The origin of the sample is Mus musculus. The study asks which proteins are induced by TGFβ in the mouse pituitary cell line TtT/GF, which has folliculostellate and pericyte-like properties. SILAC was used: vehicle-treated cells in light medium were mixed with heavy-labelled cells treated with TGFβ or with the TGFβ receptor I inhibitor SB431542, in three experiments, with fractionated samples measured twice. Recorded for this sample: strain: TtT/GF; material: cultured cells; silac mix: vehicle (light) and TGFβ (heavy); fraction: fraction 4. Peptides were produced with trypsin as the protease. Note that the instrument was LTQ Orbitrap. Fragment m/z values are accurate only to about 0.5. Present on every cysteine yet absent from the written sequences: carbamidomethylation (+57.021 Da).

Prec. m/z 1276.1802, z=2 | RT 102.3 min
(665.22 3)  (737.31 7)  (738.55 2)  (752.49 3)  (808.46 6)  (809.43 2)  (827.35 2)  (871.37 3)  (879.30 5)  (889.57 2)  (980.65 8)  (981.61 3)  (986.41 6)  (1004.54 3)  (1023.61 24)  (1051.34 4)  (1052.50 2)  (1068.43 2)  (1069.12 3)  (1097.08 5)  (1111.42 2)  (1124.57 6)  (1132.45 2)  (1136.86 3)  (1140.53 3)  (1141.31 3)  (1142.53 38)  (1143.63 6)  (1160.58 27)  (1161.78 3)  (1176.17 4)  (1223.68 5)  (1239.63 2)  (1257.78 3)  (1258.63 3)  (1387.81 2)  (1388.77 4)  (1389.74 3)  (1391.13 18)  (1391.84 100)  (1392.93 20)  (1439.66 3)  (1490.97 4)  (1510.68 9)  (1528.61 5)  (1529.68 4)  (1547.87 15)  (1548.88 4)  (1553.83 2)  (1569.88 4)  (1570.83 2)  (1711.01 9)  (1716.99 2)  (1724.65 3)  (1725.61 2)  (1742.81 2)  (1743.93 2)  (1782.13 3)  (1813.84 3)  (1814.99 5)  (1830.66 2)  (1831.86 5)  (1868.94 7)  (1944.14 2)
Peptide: VTASGPGLSAYGVPASLPVEFAIDAR(+6.02), very strong, 99%
Calculated mass: 2550.3425 Da; Matched intensity: 69%; Protein: Filamin-B (Flnb, Q80X90); Position in protein: 1520-1545; Protein's organism: Mus musculus; Precursor neutral mass: 2550.346 Da; Order taken from the database: V1-T2, A3-S4, G5-L8, S16-L17, P18-V19, E20-R26
Fragment ions:
(665.22 3) [unassigned]  (737.31 7) [unassigned]  (738.55 2) [unassigned]  (752.49 3) [b9-H2O]  (808.46 6) [unassigned]  (809.43 2) [unassigned]  (827.35 2) [y7]  (871.37 3) [unassigned]  (879.30 5) [unassigned]  (889.57 2) [unassigned]  (980.65 8) [unassigned]  (981.61 3) [unassigned]  (986.41 6) [b11-H2O]  (1004.54 3) [b11]  (1023.61 24) [y9]  (1051.34 4) [unassigned]  (1052.50 2) [unassigned]  (1068.43 2) [unassigned]  (1069.12 3) [unassigned]  (1097.08 5) [y22 2+]  (1111.42 2) [unassigned]  (1124.57 6) [unassigned]  (1132.45 2) [unassigned]  (1136.86 3) [unassigned]  (1140.53 3) [unassigned]  (1141.31 3) [unassigned]  (1142.53 38) [b13-H2O]  (1143.63 6) [b13-H2O iso1]  (1160.58 27) [b13]  (1161.78 3) [unassigned]  (1176.17 4) [y24 2+]  (1223.68 5) [y11]  (1239.63 2) [b14-H2O]  (1257.78 3) [b14]  (1258.63 3) [b14 iso1]  (1387.81 2) [a16]  (1388.77 4) [unassigned]  (1389.74 3) [unassigned]  (1391.13 18) [unassigned]  (1391.84 100) [y13]  (1392.93 20) [y13 iso1]  (1439.66 3) [unassigned]  (1490.97 4) [y14]  (1510.68 9) [b17-H2O]  (1528.61 5) [b17]  (1529.68 4) [b17 iso1]  (1547.87 15) [y15]  (1548.88 4) [y15 iso1]  (1553.83 2) [unassigned]  (1569.88 4) [unassigned]  (1570.83 2) [unassigned]  (1711.01 9) [y16]  (1716.99 2) [unassigned]  (1724.65 3) [unassigned]  (1725.61 2) [unassigned]  (1742.81 2) [unassigned]  (1743.93 2) [unassigned]  (1782.13 3) [y17]  (1813.84 3) [unassigned]  (1814.99 5) [unassigned]  (1830.66 2) [unassigned]  (1831.86 5) [unassigned]  (1868.94 7) [y18]  (1944.14 2) [unassigned]